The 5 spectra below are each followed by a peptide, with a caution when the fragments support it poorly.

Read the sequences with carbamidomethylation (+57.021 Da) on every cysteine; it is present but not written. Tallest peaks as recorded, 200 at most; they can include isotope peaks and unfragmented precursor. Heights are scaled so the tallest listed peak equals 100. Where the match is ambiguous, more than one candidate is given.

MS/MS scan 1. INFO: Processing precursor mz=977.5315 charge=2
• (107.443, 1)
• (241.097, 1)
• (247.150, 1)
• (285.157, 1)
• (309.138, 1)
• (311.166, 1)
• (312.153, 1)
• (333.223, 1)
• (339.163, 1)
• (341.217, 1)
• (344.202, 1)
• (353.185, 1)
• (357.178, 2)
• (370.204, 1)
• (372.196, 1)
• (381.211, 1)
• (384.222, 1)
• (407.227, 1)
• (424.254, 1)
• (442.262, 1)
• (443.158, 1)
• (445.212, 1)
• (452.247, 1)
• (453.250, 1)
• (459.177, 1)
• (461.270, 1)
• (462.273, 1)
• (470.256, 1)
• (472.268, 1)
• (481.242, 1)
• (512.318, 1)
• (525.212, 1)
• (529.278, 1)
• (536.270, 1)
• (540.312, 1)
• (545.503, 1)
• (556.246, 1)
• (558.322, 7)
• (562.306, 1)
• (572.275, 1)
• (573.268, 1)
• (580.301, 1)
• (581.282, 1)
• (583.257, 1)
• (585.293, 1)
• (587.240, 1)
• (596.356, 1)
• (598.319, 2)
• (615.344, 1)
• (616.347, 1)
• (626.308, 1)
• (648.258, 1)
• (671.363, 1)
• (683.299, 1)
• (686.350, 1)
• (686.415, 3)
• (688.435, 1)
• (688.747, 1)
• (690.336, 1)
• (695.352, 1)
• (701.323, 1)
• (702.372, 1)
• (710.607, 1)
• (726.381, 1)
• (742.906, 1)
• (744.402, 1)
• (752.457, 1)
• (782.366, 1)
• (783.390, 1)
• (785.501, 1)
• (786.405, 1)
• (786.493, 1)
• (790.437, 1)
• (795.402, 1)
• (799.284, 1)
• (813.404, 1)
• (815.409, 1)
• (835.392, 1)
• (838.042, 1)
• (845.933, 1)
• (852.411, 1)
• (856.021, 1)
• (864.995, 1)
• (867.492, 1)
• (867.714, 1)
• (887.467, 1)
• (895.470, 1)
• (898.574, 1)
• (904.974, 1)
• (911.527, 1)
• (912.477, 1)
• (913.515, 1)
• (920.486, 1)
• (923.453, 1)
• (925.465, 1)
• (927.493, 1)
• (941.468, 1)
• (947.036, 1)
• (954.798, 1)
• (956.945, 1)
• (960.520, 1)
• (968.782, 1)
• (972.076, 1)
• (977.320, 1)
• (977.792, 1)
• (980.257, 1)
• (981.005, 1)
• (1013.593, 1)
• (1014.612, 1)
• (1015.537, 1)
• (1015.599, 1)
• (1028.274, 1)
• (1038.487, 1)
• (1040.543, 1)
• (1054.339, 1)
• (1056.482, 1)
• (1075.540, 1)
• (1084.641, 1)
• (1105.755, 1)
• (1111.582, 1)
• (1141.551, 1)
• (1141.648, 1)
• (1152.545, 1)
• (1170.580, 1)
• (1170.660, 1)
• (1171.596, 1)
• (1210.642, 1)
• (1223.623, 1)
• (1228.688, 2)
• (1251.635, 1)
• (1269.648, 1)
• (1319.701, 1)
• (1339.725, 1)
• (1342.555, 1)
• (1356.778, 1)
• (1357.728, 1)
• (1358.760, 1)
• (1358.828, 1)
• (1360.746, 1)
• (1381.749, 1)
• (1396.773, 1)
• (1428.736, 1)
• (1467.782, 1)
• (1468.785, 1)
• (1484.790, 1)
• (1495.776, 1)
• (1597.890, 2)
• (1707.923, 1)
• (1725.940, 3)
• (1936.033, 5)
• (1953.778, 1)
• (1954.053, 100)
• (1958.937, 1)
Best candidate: TEEVVVKEDLQKPVLDL
Posterior probability: 45%
Also possible: PELEEQKDSLVINIAAGK, probability 20%
Interpreted peaks (best match):
1954.053 prec
1707.923 b15
845.933 b15-NH3^2
1396.773 y12
1381.749 b12-NH3
1495.776 b13

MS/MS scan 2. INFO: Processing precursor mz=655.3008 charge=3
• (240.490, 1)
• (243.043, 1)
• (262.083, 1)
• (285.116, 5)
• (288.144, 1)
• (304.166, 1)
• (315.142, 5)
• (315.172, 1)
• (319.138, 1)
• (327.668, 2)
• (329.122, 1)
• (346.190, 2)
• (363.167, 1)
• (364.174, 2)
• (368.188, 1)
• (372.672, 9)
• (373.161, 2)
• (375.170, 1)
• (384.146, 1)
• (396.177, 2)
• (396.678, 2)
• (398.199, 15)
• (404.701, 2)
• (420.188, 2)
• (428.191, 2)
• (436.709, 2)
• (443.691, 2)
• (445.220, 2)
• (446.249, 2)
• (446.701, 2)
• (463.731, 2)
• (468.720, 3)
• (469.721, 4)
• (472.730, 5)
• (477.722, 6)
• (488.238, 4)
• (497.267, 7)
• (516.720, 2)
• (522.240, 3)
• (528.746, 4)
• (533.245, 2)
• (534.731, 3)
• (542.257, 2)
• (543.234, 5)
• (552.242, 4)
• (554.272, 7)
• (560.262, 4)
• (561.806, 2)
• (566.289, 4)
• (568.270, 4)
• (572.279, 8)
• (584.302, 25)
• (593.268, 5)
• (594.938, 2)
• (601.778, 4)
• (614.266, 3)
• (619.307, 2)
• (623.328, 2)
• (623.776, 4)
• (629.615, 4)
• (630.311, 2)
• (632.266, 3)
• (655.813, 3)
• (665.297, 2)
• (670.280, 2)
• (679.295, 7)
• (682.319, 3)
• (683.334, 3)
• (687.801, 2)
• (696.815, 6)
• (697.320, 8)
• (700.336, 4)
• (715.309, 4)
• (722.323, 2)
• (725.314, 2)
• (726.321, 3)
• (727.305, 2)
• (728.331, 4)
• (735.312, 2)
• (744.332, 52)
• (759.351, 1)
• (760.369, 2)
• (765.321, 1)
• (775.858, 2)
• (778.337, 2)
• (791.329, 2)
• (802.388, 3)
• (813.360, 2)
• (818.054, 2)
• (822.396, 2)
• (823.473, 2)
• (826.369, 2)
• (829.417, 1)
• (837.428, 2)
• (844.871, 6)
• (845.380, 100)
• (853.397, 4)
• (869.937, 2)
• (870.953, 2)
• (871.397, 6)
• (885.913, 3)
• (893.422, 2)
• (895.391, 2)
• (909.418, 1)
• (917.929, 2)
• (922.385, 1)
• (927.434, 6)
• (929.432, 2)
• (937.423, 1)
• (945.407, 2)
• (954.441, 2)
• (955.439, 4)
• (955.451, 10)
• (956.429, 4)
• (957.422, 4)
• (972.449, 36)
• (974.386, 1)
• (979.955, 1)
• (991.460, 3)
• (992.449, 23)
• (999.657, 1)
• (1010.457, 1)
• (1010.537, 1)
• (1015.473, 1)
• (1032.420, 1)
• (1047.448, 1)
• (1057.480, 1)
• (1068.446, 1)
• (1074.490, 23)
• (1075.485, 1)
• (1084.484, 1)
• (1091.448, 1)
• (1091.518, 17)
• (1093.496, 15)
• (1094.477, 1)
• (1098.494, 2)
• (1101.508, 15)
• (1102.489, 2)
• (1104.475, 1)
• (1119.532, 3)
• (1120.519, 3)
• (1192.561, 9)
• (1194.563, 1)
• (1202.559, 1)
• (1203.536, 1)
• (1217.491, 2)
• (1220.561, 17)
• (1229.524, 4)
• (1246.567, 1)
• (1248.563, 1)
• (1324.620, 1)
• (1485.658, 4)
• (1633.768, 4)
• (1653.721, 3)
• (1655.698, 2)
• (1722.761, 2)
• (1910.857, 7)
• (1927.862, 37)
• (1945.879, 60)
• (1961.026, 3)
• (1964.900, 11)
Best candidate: EKWQQGNTFTCSVLHE
Posterior probability: 99%
Share of listed intensity explained: 55%; Cleavages seen: 11 of 15; Cleavage: one end was not made by the enzyme
Interpreted peaks:
845.380 y7
744.332 y6
972.449 b8
584.302 y5
992.449 y8
1220.561 b10
1091.518 a9
1101.508 b9-H2O
1093.496 y9
398.199 y3
1192.561 a10
372.672 y6^2
697.320 y12^2+i
572.279 b4
497.267 y4
554.272 b4-H2O
696.815 y12^2
871.397 b7
477.722 b8-H2O^2
844.871 y14-H2O^2
315.142 int(WQ)
285.116 y2
853.397 b7-H2O
601.778 b10-H2O^2
955.439 b8-NH3
700.336 b5
957.422 b8-NH3+2i
560.262 b9^2
566.289 y5-H2O
623.776 y11-H2O^2
956.429 b8-NH3+i
682.319 b5-H2O
1119.532 b9
1120.519 b9+i
726.321 y6-H2O
725.314 b12-H2O^2
420.188 int(GNTF)
687.801 y12-H2O^2
428.191 int(QQGN)
954.441 b8-H2O
1102.489 b9-NH3
917.929 y15^2
909.418 y15-NH3^2
262.083 int(TC)
363.167 int(NTF)
1246.567 y11-H2O
1203.536 b10-NH3
1202.559 b10-H2O

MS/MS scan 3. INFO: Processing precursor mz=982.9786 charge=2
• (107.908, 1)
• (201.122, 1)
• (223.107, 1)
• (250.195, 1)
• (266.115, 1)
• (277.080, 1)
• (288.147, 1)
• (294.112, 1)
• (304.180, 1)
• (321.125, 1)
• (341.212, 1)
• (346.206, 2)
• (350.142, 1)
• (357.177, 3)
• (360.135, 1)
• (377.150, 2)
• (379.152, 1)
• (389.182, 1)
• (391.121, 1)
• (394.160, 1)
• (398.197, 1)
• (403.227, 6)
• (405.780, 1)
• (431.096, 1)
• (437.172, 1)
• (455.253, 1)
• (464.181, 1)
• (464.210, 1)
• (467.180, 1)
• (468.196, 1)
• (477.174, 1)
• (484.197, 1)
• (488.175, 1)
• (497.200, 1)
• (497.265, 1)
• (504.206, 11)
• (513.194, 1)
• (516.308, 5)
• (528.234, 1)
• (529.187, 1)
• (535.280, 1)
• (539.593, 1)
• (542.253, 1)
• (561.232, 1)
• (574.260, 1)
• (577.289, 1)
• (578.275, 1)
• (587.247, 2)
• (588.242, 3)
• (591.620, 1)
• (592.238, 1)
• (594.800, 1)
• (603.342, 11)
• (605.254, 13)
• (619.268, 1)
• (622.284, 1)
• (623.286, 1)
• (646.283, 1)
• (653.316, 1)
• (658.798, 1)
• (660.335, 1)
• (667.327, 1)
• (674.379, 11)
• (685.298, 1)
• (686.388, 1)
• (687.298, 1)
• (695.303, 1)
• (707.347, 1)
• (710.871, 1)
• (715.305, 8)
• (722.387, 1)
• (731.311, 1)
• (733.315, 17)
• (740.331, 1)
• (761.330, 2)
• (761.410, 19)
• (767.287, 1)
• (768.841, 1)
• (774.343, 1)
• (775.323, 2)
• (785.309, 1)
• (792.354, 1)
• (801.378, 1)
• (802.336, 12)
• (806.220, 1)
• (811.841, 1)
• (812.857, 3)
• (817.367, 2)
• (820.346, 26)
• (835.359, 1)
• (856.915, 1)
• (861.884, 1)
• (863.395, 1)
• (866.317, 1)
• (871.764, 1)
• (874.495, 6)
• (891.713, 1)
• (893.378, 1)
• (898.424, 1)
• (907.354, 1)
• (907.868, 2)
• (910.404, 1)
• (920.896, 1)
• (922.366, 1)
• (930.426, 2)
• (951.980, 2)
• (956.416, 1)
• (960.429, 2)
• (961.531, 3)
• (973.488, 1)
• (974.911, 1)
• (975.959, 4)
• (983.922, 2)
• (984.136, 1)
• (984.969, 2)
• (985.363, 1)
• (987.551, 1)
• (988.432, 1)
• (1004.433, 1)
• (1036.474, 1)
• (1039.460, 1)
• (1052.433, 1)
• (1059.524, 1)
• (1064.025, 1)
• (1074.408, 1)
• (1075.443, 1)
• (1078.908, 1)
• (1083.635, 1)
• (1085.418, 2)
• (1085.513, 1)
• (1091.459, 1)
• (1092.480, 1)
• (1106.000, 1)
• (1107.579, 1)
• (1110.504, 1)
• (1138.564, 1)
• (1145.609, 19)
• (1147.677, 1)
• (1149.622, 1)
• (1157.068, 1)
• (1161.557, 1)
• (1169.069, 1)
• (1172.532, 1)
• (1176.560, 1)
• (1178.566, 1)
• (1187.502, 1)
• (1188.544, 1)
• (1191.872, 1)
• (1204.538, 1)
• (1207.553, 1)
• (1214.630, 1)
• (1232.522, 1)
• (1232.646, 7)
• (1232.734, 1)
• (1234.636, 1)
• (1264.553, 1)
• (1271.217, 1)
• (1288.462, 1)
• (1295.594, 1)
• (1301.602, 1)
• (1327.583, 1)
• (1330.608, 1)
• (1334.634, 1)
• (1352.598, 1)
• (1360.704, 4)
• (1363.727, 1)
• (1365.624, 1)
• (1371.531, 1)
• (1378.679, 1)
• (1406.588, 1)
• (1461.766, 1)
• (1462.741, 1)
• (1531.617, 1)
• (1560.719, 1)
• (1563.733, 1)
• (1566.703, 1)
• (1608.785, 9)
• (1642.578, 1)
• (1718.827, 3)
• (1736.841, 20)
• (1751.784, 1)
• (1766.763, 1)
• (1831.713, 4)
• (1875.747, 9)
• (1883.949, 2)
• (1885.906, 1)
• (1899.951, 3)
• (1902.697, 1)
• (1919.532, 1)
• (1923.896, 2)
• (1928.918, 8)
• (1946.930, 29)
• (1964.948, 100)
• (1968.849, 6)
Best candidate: DIQM(ox)TQSPASLSASLGETI
Posterior probability: 80%
Interpreted peaks:
1964.948 prec
820.346 b7
1736.841 y17
1145.609 y12
733.315 b6
605.254 b5
802.336 b7-H2O
504.206 b4
1608.785 y16
715.305 b6-H2O
1232.646 y13
1360.704 y14
1718.827 y17-H2O
588.242 b5-NH3
357.177 b3
587.247 b5-H2O
377.150 int(QM(ox)T)
792.354 a7
464.181 int(M(ox)TQS)
988.432 b9
1214.630 y13-H2O
1188.544 b11
201.122 a2
389.182 int(IQM(ox))
1075.443 b10
1461.766 y15

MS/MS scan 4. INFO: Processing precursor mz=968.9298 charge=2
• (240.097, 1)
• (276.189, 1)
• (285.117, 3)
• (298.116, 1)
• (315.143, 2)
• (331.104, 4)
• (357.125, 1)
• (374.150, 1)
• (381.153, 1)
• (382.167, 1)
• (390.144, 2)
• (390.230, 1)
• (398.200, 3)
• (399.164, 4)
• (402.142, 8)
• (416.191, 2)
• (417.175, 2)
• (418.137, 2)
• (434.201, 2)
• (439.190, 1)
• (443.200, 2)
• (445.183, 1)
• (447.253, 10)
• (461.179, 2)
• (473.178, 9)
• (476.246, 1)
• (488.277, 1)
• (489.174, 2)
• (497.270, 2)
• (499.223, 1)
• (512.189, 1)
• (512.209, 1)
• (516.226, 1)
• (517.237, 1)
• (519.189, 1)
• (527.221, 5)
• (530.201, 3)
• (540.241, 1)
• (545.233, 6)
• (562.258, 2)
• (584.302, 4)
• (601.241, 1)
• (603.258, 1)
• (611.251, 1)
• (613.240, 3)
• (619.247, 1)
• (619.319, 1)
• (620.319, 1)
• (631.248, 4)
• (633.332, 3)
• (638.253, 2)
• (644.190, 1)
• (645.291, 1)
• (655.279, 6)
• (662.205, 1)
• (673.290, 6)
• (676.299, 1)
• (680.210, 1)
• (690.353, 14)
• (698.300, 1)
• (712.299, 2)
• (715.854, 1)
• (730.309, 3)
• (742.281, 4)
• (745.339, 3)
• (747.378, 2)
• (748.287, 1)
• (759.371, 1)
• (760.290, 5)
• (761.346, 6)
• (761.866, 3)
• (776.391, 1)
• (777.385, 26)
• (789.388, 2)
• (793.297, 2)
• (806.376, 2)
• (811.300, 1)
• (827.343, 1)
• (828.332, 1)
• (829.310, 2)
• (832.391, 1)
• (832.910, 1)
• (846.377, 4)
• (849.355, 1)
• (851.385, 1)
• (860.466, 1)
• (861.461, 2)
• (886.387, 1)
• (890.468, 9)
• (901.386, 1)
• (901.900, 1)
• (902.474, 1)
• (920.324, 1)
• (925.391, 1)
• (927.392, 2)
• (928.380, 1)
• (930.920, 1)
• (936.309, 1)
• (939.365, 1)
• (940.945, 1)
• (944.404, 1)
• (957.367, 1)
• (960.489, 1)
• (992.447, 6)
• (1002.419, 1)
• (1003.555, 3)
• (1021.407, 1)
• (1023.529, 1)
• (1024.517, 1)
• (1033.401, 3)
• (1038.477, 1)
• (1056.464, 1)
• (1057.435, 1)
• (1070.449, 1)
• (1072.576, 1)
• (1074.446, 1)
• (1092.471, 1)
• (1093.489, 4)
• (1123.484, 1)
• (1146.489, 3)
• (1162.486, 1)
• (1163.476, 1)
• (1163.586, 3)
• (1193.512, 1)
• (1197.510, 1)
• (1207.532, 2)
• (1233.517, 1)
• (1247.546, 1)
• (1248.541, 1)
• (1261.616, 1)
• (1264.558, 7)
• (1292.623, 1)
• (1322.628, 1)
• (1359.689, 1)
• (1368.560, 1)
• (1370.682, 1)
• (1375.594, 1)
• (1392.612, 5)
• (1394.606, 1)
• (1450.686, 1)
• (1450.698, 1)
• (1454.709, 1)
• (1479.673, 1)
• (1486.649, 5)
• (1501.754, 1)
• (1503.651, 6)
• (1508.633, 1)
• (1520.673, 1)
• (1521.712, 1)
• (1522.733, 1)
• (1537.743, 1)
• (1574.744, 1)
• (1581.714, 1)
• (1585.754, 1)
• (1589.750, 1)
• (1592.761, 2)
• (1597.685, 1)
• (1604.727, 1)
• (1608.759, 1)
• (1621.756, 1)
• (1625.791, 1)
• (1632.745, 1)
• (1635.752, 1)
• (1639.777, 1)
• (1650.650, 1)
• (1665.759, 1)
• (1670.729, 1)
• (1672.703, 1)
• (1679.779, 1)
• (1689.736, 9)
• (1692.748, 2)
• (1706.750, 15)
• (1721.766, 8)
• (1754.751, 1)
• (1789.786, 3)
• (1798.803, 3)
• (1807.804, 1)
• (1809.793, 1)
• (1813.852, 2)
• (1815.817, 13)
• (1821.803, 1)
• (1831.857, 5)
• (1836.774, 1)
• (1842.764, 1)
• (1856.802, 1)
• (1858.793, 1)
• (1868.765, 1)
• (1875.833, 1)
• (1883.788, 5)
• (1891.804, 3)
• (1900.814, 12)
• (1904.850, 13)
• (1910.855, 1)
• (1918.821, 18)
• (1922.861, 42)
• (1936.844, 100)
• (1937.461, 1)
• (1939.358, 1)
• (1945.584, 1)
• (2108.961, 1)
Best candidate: ETWQQGNTFTCSVLHE
Posterior probability: 99%
Share of listed intensity explained: 37%; Cleavages seen: 15 of 15; Cleavage: one end was not made by the enzyme
Interpreted peaks:
1936.844 prec
1706.750 y14
1689.736 y14-NH3
1264.558 y11
673.290 b5
1503.651 y13-NH3
545.233 b4
655.279 b5-H2O
992.447 y8
527.221 b4-H2O
1392.612 y12
584.302 y5
399.164 b3-H2O
1093.489 y9
730.309 b6
398.200 y3
1789.786 b15
285.117 y2
417.175 b3
712.299 b6-H2O
416.191 int(TWQ)
443.200 int(WQQ)
1207.532 y10
497.270 y4
927.392 b8-H2O
1074.446 b9-H2O
1807.804 y15
517.237 a4
928.380 b8-NH3
1375.594 y12-NH3
1092.471 b9
1193.512 b10
645.291 a5
1520.673 y13
886.387 b15-H2O^2

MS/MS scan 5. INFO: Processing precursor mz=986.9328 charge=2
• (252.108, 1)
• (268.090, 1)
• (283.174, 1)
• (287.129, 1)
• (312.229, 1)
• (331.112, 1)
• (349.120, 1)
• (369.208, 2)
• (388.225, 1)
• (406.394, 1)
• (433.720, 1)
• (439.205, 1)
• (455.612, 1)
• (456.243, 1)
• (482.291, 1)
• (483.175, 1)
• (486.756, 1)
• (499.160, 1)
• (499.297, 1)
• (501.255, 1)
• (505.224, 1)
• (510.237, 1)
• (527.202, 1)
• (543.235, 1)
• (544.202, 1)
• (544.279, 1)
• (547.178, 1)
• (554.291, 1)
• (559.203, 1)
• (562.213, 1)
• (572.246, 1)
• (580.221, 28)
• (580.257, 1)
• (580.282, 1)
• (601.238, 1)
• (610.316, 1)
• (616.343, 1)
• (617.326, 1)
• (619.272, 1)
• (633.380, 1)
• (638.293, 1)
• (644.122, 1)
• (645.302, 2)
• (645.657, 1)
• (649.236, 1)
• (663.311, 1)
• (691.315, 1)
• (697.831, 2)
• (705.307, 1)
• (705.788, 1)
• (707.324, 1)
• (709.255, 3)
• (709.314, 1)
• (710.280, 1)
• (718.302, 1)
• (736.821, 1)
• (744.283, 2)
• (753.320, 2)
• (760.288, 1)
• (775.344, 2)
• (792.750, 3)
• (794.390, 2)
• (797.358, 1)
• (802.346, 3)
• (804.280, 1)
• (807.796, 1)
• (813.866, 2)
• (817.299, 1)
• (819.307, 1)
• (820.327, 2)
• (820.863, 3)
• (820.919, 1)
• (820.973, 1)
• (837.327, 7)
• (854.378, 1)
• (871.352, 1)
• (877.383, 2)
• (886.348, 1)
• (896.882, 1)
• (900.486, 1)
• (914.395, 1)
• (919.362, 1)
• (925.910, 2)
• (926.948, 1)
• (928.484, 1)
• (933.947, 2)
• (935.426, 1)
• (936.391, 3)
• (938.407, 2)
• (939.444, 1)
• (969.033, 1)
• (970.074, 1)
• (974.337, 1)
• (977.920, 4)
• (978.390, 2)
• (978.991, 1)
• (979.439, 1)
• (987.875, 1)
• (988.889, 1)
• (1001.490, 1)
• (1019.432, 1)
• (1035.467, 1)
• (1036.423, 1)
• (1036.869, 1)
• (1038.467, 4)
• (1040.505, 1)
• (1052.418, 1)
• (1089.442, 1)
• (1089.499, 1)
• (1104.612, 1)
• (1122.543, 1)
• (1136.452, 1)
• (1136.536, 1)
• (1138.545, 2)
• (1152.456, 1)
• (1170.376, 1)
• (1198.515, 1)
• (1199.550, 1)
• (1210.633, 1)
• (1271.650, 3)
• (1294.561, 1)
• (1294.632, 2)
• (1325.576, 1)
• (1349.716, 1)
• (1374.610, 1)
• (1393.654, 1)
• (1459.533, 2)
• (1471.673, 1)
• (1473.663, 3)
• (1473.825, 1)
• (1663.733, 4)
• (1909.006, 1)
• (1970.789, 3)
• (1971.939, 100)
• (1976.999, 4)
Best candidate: KDGSCGVAYVVQEPGDYE
Posterior probability: 90%
Share of listed intensity explained: 24%; Cleavages seen: 7 of 17; Cleavage: one end was not made by the enzyme
Interpreted peaks:
580.221 y5
837.327 y7
977.920 prec-H2O^2
936.391 y8
709.255 y6
1473.663 b14-NH3
938.407 b9
978.390 prec-NH3^2
820.327 y7-NH3
775.344 b8
819.307 y7-H2O
510.237 b10-H2O^2
1393.654 b13
456.243 int(VVQE)
1198.515 y10
736.821 b14-H2O^2
562.213 y5-H2O
919.362 y8-NH3
1019.432 b10-H2O
1136.536 b11
483.175 y4
1035.467 y9

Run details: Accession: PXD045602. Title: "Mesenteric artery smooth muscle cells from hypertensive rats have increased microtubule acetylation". Derived from Rattus norvegicus. Sample details: material: mesenteric artery; extract: anti-acetylated tubulin immunoprecipitation, trypsin and Glu-C digest. The peptides result from digestion with trypsin. The instrument in this experiment was timsTOF Pro. Fragment m/z values are singly charged equivalents where a charge could be assigned, and as recorded otherwise.